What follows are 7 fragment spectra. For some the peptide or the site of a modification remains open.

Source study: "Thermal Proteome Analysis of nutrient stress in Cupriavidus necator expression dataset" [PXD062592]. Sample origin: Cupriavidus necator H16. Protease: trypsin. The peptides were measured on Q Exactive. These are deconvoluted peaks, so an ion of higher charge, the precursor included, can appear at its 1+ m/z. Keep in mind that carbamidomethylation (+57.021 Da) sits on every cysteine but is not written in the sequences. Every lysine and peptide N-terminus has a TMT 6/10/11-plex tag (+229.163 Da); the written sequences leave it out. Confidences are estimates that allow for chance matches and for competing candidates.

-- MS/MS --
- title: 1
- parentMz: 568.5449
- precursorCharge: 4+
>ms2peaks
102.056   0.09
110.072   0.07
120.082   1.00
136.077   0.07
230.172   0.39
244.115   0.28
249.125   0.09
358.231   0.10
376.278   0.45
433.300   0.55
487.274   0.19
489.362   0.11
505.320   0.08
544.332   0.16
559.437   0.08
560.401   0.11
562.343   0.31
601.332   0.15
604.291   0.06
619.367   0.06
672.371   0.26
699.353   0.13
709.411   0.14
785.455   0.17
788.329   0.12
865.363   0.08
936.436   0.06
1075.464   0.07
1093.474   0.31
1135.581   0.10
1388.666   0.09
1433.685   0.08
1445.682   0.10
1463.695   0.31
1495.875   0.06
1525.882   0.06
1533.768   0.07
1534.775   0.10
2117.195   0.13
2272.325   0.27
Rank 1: QEPDQVEILSGVFEGK + a calcium ion in place of two protons (+37.947 Da) (site open)
Certainty: 90%
Protein: Chorismate synthase (aroC, Q0KC14); Species: Cupriavidus necator
Matched peaks: {"Imm-F": 120.082, "y2": 433.300, "y1": 376.278, "intact tag": 230.172, "b7": 1093.474, "y3": 562.343, "b11": 1463.695, "b2": 487.274, "y3-H2O": 544.332, "y4": 709.411, "b4": 699.353, "b1": 358.231, "b11-H2O": 1445.682, "b10-H2O": 1388.666, "Imm-E": 102.056, "b7-H2O": 1075.464}

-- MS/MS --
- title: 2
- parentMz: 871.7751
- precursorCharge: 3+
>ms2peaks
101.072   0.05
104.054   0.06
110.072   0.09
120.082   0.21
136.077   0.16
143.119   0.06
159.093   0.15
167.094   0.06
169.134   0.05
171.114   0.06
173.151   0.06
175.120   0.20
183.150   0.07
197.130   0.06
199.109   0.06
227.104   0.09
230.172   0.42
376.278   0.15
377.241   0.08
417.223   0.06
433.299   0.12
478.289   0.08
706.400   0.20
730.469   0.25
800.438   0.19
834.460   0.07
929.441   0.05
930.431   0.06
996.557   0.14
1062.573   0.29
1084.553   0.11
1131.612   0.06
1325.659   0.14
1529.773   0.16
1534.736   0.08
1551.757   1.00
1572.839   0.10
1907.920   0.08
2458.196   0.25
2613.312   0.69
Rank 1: FTIDQIDPEVFAAIQQENQR with a sodium ion in place of a proton (+21.982 Da) (unlocalised)
Certainty: 40%
Matched peaks: {"y13": 1551.757, "precursor": 2613.312, "intact tag": 230.172, "b7": 1062.573, "Imm-F": 120.082, "y1": 175.120, "b4": 706.400, "b1": 377.241, "y16": 1907.920, "y13-NH3": 1534.736, "b2": 478.289, "b5": 834.460, "y3": 417.223, "Imm-Q": 101.072}

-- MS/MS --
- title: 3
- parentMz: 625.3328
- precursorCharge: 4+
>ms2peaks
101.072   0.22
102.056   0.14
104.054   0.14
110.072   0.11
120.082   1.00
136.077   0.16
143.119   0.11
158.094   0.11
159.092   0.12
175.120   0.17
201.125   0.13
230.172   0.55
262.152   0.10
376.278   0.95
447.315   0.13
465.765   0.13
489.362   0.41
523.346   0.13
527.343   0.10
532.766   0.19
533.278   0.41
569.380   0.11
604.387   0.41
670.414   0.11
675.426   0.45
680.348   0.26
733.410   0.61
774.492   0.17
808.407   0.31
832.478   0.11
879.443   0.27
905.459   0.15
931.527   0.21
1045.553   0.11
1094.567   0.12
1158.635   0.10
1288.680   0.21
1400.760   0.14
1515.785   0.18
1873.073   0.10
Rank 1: SESFQANAESMQALVADLK as its M+1 isotope
Certainty: 99%
Mods: only the fixed ones; Explained intensity: 59%; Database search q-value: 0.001; Protein: Carboxyltransferase (H16_A0177, Q0KF92); Species: Cupriavidus necator; Stretches of unproven order: S1-S3, N7-L14
Matched peaks: {"Imm-F": 120.082, "y1": 376.278, "intact tag": 230.172, "y4": 675.426, "y3": 604.387, "b3": 533.278, "y2": 489.362, "b5": 808.407, "b6": 879.443, "b4": 680.348, "Imm-Q": 101.072, "y5": 774.492, "Imm-M": 104.054, "Imm-E": 102.056}

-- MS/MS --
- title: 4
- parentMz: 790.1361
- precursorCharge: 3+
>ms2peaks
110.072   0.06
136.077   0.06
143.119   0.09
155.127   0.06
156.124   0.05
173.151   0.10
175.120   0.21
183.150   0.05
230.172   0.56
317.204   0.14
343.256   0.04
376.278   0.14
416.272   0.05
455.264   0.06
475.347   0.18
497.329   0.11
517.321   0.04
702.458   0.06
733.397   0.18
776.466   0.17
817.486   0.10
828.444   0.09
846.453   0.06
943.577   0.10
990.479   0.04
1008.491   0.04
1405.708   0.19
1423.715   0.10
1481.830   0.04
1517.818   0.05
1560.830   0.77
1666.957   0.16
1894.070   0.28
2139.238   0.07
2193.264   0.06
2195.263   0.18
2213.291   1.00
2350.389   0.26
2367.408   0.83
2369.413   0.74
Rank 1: unknown

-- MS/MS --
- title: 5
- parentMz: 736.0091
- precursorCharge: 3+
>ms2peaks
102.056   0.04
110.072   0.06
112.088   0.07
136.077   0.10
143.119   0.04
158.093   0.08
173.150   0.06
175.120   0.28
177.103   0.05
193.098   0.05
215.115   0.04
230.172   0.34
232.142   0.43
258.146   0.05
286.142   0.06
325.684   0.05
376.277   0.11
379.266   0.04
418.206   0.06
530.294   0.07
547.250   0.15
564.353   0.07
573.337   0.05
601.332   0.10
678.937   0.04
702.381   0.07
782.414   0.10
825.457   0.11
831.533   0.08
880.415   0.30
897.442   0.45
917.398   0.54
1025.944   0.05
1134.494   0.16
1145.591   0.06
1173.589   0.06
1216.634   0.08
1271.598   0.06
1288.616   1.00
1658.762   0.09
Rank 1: GSHRDDLYDPSADEADGR as its M+1 isotope
Certainty: 90%
Mods: only the fixed ones; Explained intensity: 76%; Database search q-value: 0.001; Protein: Isoleucine--tRNA ligase (ileS, Q0K7A0); Species: Cupriavidus necator; Stretches of unproven order: G1-D5, L7-Y8, P10-D13, A15-D16
Matched peaks: {"b9": 1288.616, "y9": 917.398, "b6": 897.442, "y2": 232.142, "intact tag": 230.172, "b6-NH3": 880.415, "y1": 175.120, "y5": 547.250, "Imm-Y": 136.077, "b5": 782.414, "b13": 1658.762, "y1-NH3": 158.093, "Imm-R-NH3": 112.088, "b8": 1173.589, "a8": 1145.591, "y4": 418.206, "Imm-H": 110.072, "b9-NH3": 1271.598, "b4-NH3 2+": 325.684, "y2-NH3": 215.115, "Imm-E": 102.056}

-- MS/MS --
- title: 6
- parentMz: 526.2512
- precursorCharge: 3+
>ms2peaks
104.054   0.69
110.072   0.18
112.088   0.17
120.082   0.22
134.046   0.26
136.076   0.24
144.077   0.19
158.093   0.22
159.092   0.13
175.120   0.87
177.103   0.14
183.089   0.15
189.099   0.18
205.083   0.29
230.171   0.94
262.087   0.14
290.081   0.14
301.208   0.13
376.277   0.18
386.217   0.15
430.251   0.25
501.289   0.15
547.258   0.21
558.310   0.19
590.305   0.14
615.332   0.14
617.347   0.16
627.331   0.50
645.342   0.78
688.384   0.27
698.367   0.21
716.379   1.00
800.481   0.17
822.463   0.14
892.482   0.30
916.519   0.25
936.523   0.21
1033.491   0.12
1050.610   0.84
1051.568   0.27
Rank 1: DN(+0.98)GGGNNQGFGGPR
Certainty: 30%
Could also be: DNGGGNNQGFGGPR as its M+1 isotope (confidence 10%); DNGGGN(+0.98)NQGFGGPR (confidence 5%)
Deamidation and a 13C precursor both add about 1 Da.
Matched peaks, taking the likeliest candidate: {"intact tag": 230.171, "y1": 175.120, "Imm-F": 120.082, "y1-NH3": 158.093, "Imm-R-NH3": 112.088, "y4": 386.217, "y6": 590.305}

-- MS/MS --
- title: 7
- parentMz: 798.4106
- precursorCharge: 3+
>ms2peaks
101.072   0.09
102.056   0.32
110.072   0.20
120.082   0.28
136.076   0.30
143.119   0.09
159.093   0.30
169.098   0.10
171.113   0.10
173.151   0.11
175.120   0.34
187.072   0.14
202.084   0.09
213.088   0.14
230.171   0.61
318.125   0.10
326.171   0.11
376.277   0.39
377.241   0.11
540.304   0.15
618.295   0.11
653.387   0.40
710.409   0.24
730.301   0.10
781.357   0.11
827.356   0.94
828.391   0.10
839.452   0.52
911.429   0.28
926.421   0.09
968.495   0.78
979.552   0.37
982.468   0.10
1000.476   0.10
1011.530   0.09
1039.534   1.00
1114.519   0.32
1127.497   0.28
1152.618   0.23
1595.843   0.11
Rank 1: FYLGEEAILSNVPTYMCR as its M+1 isotope
Certainty: 90%
Mods: only the fixed ones; Explained intensity: 70%; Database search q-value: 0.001; Protein: Circularly permuted type 2 ATP-grasp protein (H16_A1180, Q0KCF0); Species: Cupriavidus necator; Stretches of unproven order: S10-N11, T14-C17
Matched peaks: {"b7": 1039.534, "y6": 827.356, "b6": 968.495, "intact tag": 230.171, "b5": 839.452, "b3": 653.387, "y1": 175.120, "Imm-E": 102.056, "Imm-Y": 136.076, "y9": 1127.497, "Imm-F": 120.082, "b4": 710.409, "b8": 1152.618, "b2": 540.304, "internal GE": 187.072, "b1": 377.241, "y5": 730.301, "internal LG": 171.113, "y2-NH3": 318.125, "internal SN": 202.084, "y7": 926.421, "internal LG-CO": 143.119}